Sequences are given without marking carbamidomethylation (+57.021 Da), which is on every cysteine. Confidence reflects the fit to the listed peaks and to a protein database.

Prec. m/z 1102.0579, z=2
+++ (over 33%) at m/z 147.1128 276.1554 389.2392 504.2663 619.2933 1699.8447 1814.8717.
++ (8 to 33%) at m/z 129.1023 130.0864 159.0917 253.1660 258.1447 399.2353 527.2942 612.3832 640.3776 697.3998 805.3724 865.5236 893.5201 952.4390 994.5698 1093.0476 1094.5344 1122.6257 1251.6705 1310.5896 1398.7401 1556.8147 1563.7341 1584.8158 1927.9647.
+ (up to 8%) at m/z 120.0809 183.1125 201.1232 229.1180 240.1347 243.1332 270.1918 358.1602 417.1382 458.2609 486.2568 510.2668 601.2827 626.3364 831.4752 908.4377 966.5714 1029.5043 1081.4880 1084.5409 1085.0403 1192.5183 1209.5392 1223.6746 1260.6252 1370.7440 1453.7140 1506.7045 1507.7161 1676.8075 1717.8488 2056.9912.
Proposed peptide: LREQLGPVTQEFWDN(+0.98)LEK (99%)
PTMs: deamidation on N15 | Chemical formula: C99H151N25O32 | Intensity explained: 95% | Protein: Apolipoprotein A-I (APOA1, P02647) | Protein positions: 84-101 | Species: Homo sapiens
Peaks accounted for:
120.08  imm. F
129.10  y1-H2O
130.09  y1-NH3
147.11  y1
159.09  imm. W
183.11  int VT-H2O
201.12  int VT
229.12  int N(+0.98)L
243.13  int LE
253.17  b2-NH3
258.14  y2-H2O
270.19  b2
276.16  y2
358.16  int N(+0.98)LE
389.24  y3
399.24  b3
417.14  int WDN(+0.98)
486.26  y4-H2O
504.27  y4
510.27  b4-NH3
527.29  b4
601.28  y5-H2O
612.38  a5
619.29  y5
626.34  b11²⁺
640.38  b5
697.40  b6
805.37  y6
865.52  a8
893.52  b8
952.44  y7
966.57  a9
994.57  b9
1081.49  y8
1093.05  p-H2O²⁺
1122.63  b10
1192.52  y9-NH3
1209.54  y9
1223.67  a11
1251.67  b11
1310.59  y10
1370.74  a12
1398.74  b12
1506.70  y12
1507.72  y12 isotope
1556.81  a13
1563.73  y13
1584.82  b13
1676.81  y14
1699.84  b14
1814.87  b15
1927.96  b16
2056.99  b17

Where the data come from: Origin (species): Homo sapiens. Sample details: extract: depleted plasma, basic reversed-phase peptide fraction; fraction: 1. Proteolysis: trypsin. MS/MS fragmentation: HCD.